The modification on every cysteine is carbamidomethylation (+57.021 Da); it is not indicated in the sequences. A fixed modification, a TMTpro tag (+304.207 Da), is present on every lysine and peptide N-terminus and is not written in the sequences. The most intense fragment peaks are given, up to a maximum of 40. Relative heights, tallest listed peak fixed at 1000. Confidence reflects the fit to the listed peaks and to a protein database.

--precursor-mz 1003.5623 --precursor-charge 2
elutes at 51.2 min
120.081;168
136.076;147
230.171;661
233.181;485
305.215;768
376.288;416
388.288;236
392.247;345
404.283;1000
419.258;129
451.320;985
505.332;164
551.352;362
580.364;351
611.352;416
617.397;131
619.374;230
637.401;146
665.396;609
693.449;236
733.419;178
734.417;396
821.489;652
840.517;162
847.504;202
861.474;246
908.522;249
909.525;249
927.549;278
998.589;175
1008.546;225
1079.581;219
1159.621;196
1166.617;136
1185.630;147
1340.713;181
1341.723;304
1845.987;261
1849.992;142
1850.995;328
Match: none found

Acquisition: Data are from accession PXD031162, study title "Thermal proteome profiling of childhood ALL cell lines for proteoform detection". In terms of species, the sample is from Homo sapiens. Sample details: material: cells; health: childhood B cell precursor acute lymphoblastic leukemia; extract: soluble protein after heat treatment; fraction: 56. Proteins were digested with trypsin. Spectra were acquired by HCD fragmentation; the instrument was Q Exactive HF.